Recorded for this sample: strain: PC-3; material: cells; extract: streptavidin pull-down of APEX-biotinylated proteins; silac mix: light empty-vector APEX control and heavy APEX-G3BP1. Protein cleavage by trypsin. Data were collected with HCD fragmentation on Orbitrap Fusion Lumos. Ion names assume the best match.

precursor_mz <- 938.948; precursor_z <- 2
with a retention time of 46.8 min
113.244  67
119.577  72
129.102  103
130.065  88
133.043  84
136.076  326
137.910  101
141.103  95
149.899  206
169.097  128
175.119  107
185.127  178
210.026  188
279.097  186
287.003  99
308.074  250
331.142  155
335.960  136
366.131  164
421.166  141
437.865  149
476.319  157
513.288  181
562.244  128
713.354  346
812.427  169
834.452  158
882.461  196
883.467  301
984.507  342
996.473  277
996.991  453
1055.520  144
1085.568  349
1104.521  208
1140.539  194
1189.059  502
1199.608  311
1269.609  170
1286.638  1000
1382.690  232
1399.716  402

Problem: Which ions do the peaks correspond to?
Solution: 1286.638 = y12, 1399.716 = y13, 1085.568 = y10, 713.354 = y6, 984.507 = y9, 1199.608 = y11, 883.467 = y8, 308.074 = int. C[Carbamidomethyl]M[Oxidation], 1382.690 = y13-NH3, 513.288 = y4, 185.127 = y1, 1269.609 = y12-NH3, 812.427 = y7, 331.142 = b3, 133.043 = imm C(cam)

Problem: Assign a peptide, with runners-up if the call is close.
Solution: AVC[Carbamidomethyl]M[Oxidation]LSNTTAVAEAWAR[Label:13C(6)15N(4)]
Conf.: firm, 99%
Next best: none in contention

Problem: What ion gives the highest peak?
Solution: The ion observed at m/z 1286.638 is y12. It represents the last 12 residues (SNTTAVAEAWAR), charge 1+.

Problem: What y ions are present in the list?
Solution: y1, y4, y6, y7, y8, y9, y10, y11, y12 and y13.

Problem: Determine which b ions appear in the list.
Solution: b3.